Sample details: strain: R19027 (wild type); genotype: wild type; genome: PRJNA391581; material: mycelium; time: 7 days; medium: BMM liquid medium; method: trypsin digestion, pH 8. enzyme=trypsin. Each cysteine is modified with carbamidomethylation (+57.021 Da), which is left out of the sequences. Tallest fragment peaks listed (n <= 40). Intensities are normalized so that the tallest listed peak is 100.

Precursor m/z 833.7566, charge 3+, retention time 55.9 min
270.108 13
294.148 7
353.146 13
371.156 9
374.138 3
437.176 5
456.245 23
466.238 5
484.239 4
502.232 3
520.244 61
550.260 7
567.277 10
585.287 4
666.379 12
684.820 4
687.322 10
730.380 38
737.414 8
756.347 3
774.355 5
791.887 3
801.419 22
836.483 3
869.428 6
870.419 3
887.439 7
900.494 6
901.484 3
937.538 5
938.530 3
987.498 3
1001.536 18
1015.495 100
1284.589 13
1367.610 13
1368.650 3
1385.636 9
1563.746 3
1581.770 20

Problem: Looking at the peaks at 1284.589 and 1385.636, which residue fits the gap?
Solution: The match is threonine (T): gap 101.047, residue mass 101.048.

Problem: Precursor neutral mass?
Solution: 2498.248 Da, calculated as (m/z − 1.00728) × 3.

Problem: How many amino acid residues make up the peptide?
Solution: Peptide length = 23 residues.

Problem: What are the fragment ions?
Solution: 294.148 y2 +M(+15.99)K, 520.244 y4 +PE, 730.380 y6 +PI, 801.419 y7 +A, 900.494 y8 +V, 1001.536 y9 +T, 437.176 b4, 550.260 b5 +L, 687.322 b6 +H, 774.355 b7 +S, 887.439 b8 +L, 1015.495 b9 +Q, 585.287 b11++ +PG, 1284.589 b12 +D, 1385.636 b13 +T, 456.245 y4-CH4SO, 502.232 y4-H2O, 666.379 y6-CH4SO, 737.414 y7-CH4SO, 836.483 y8-CH4SO, 937.538 y9-CH4SO, 756.347 b7-H2O, 869.428 b8-H2O, 870.419 b8-NH3, 1367.610 b13-H2O, 684.820 b13-NH3++, 1581.770 b15-H2O, 791.887 b15-NH3++, 987.498 a9, 270.108 int(PGD), 371.156 int(PGDT), 374.138 int(PEM(+15.99)), 466.238 int(HSLQ), 484.239 int(PGDTL)

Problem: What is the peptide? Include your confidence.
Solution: (-17.03)-QSTHLHSLQPGDTLTVAPIPEM(+15.99)K
Confidence: almost certain, 99%

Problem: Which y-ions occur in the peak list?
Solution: y2, y4, y6, y7, y8 and y9.